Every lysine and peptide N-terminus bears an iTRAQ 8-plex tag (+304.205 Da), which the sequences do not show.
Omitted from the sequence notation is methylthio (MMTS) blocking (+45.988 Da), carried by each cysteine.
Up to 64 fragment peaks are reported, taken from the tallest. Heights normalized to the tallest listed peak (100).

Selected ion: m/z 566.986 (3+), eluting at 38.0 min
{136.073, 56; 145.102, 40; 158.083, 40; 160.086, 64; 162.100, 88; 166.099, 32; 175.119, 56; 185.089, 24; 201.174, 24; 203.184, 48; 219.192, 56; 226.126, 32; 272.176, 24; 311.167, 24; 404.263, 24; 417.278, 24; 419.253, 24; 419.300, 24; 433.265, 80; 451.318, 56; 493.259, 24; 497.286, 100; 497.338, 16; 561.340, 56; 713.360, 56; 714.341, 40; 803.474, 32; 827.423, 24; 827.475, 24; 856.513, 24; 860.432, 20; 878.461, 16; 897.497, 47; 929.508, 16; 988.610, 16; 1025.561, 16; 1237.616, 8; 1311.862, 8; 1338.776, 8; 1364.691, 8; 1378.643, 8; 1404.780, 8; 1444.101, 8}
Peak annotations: 175.119 [y_1 +R], 272.176 [y_2 +P], 497.286 [y_4 +PQ], 713.360 [y_6 +SE], 897.497 [y_8 +AL], 1025.561 [y_9 +Q], 433.265 [b_1 +Q], 561.340 [b_2 +Q]
Peptide candidates:
1) QQLQALSEPQPR (prob. 0.99)
PTMs: only the fixed ones
Chemical formula: C66[13C]7H123N22[15N]O23
Matched intensity: 31%
Bond coverage: 8 of 11
Source protein: Golgi membrane protein 1 (GOLM1, Q8NBJ4)
Location: 198-209
Protein's organism: Homo sapiens
Order not fixed by the main ion series: A5-L6, S7-E8, P9-Q10

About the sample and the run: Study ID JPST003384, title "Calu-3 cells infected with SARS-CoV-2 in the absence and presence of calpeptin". The origin of the sample is Homo sapiens. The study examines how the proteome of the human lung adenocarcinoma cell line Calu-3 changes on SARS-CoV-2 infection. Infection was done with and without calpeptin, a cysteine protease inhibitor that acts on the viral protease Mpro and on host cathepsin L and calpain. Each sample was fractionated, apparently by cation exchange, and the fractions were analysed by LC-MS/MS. Sample conditions: strain: Calu-3; material: cells. Cleavage enzyme: trypsin. Recorded on TripleTOF 5600.